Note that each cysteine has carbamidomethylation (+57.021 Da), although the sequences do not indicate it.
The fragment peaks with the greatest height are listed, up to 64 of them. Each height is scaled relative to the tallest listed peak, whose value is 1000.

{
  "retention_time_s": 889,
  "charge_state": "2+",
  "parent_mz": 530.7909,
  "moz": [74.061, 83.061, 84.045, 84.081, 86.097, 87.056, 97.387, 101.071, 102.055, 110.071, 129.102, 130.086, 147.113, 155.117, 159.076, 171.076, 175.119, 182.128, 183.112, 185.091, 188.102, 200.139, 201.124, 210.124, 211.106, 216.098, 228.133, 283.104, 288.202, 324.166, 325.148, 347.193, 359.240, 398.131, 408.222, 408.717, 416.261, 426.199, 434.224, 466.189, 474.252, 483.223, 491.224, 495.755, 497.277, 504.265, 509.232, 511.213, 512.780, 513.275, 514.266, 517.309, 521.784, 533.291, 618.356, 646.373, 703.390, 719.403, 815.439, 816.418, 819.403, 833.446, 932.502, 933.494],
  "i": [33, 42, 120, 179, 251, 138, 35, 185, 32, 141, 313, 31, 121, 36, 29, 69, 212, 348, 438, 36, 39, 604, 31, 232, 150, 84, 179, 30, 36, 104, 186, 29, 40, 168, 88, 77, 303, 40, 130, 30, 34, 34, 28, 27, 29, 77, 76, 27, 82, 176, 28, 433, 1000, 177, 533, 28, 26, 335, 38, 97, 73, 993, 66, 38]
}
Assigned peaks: [(74.061, "imm(T)"), (84.045, "imm(Q-17)"), (86.097, "imm(L/I)"), (87.056, "imm(N)"), (101.071, "a1"), (159.076, "int TG"), (175.119, "y1"), (188.102, "int NT-28"), (200.139, "a2"), (210.124, "b2-18"), (211.106, "b2-17"), (216.098, "int NT"), (228.133, "b2"), (288.202, "y2"), (324.166, "b3-18"), (325.148, "b3-17"), (359.240, "y3"), (408.222, "y8-18^2"), (408.717, "y8-17^2"), (416.261, "y4"), (426.199, "b4-17"), (517.309, "y5"), (521.784, "prec-18^2"), (618.356, "y6"), (719.403, "y7"), (815.439, "y8-18"), (816.418, "y8-17"), (833.446, "y8")]
Assignment: QVNTTTGALR 0.99
Mass error: -0.0 ppm
Bonds covered: 8 of 9
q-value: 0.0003
Neutral mass: 1059.567 Da

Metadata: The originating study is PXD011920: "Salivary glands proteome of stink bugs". Comparative proteomics of salivary glands from two phytophagous stink bugs, the invasive brown marmorated stink bug and the native southern green stink bug, to characterise salivary proteins potentially involved in plant-insect interactions. Salivary glands were dissected from mature females of each species and analysed by LC-MS/MS. Sample details: material: salivary glands (mature females); extract: soluble protein, trypsin digest. Protease: trypsin. Spectrometer: Q Exactive Plus.